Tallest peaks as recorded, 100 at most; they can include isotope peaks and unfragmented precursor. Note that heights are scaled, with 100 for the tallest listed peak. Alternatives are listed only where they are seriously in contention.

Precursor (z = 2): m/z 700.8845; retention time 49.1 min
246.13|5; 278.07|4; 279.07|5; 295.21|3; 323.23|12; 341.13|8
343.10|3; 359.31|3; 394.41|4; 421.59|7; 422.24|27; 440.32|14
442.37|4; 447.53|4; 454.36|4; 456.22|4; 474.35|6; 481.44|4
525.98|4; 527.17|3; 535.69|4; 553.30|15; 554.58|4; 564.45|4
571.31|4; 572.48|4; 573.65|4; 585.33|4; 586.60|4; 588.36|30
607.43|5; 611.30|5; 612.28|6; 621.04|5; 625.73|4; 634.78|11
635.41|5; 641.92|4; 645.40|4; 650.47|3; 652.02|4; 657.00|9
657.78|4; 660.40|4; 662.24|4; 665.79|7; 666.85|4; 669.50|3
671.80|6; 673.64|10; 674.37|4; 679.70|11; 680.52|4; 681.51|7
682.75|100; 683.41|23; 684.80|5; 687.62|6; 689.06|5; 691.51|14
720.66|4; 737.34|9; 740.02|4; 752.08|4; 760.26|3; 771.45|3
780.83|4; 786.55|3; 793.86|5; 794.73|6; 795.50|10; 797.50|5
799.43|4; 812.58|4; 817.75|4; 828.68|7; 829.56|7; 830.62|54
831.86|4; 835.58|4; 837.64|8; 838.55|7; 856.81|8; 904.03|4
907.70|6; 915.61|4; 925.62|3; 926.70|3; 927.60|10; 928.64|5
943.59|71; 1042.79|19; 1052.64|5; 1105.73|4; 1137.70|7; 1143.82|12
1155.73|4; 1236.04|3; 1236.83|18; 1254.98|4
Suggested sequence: E[Carbamidomethyl]ATVLELNDLVK
Estimated confidence: 0.50
Competing matches: [Carbamidomethyl]-EATVLELNDLVK (0.35)
Too few site-determining ions to place the modification firmly.
Protein: Large ribosomal subunit protein bL12 (rplL, P02394)
Annotated peaks (best match): b4-H2O at 440.32 | y4 at 474.35 | b5-H2O at 553.30 | y5 at 588.36 | b6-NH3 or y6-H2O at 683.41 | b7-H2O at 795.50 | y7-H2O at 812.58 | y7 at 830.62 | y8-H2O at 925.62 | y8-NH3 at 926.70 | b8 at 927.60 | b8 isotope at 928.64 | y8 at 943.59 | y9 at 1042.79 | b10-H2O at 1137.70 | y10 at 1143.82 | b10 at 1155.73 | b11-H2O at 1236.83

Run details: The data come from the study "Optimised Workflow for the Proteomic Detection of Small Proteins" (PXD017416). organism=Bacillus subtilis subsp. subtilis str. 168. Cleavage enzyme: trypsin. Fragmentation used: CID. The fragment scans are low resolution (about ±0.5 m/z).